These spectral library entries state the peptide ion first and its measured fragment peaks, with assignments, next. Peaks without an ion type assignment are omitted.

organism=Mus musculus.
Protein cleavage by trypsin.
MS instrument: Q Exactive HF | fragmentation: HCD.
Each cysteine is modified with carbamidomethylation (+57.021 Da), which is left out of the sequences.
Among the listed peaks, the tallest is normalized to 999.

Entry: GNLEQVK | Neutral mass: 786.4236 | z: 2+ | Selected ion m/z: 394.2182
|| m/z (Th) || I || label ||
|| 129.102 || 999 || y1-H2O ||
|| 147.112 || 927 || y1 ||
|| 172.071 || 761 || b2 ||
|| 130.086 || 630 || y1-NH3 ||
|| 503.281 || 494 || y4 ||
|| 616.364 || 488 || y5 ||
|| 155.045 || 380 || b2-NH3 ||
|| 485.270 || 285 || y4-H2O ||
|| 357.211 || 282 || y3-NH3 ||
|| 246.180 || 271 || y2 ||
|| 374.238 || 245 || y3 ||
|| 356.228 || 235 || y3-H2O ||
|| 371.191 || 168 || int LEQ ||
|| 144.076 || 113 || a2 ||
|| 397.172 || 66 || b4-NH3 ||
$$$$
Estimated confidence: 0.95